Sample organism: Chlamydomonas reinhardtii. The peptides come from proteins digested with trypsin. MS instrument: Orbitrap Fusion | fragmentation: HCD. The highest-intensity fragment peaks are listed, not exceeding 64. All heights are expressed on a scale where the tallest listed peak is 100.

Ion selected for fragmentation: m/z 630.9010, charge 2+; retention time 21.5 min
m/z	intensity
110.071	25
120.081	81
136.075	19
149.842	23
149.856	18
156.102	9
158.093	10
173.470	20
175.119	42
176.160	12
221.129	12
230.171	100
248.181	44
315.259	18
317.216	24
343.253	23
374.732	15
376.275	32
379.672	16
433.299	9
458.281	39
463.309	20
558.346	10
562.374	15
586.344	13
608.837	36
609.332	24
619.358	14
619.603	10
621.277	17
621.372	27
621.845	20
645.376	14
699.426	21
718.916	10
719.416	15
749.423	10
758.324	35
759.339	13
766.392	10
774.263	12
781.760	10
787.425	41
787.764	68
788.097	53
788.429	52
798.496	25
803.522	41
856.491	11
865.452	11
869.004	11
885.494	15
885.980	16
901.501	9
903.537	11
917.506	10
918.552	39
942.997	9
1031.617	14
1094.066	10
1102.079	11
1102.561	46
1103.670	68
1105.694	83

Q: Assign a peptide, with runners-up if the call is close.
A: [TMT6plex]-IDGALVSK[TMT6plex]
Posterior probability: 0.99
Other contenders: none

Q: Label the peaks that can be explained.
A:
230.171 → cleaved tag
315.259 → a1
343.253 → b1
376.275 → y1
458.281 → b2
463.309 → y2
558.346 → a4
562.374 → y3
586.344 → b4
699.426 → b5
798.496 → b6
803.522 → y6
918.552 → y7